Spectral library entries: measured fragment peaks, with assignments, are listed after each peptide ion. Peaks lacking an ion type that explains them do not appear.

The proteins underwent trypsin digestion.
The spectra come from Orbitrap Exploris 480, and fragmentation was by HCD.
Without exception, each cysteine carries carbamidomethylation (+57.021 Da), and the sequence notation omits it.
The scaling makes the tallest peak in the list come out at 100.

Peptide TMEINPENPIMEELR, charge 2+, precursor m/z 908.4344
102.055 5 Imm-E
175.119 8 y1
205.100 25 a2
212.102 4 int NP
215.139 6 int EI-CO
225.123 4 int EI-H2O
227.102 4 int PE
228.134 7 int IN
233.095 26 b2
243.135 4 int EI
261.090 5 int ME
288.203 4 y2
339.165 6 int EIN-H2O
341.143 6 int NPE
357.176 7 int EIN
362.137 54 b3
374.173 3 int MEI
417.242 4 y3
447.225 4 a4
475.221 11 b4
546.292 5 y4
589.267 9 b5
614.303 12 y10(2+)
671.325 4 y11(2+)
671.828 4 y11(2+) M+1
677.327 9 y5
815.355 4 b7
887.464 33 y7
1001.502 16 y8
1130.540 7 y9
1227.604 100 y10
1341.645 41 y11
1454.728 9 y12
1583.775 5 y13
Certainty: confident

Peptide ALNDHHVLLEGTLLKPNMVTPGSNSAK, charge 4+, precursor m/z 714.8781
102.055 10 Imm-E
129.102 52 y1-H2O
157.133 30 a2
185.128 11 b2
215.139 8 int TL
242.186 8 int LK
243.135 9 int LE
330.668 42 y7(2+)
381.193 10 y8(2+)
394.195 29 b7(2+)
450.737 59 b8(2+)
507.279 28 b9(2+)
563.280 11 y6
571.800 27 b10(2+)
600.311 10 b11(2+)
601.795 12 y12(2+)
641.829 20 b12-H2O(2+)
650.835 11 b12(2+)
660.331 100 y7
665.842 12 y13(2+)
688.316 23 b6
698.373 11 b13-H2O(2+)
707.373 9 b13(2+)
710.627 9 precursor-NH3(4+)
722.387 9 y14(2+)
761.378 47 y8
778.926 8 y15(2+)
787.385 30 b7
829.450 12 y16(2+)
857.957 36 y17(2+)
860.444 10 y9
891.467 16 y25(3+)
900.466 26 b8
913.478 9 y18-H2O(2+)
922.482 37 y18(2+)
979.024 22 y19(2+)
999.034 19 b18(2+)
1013.554 11 b9
1202.584 51 y12
Certainty: confident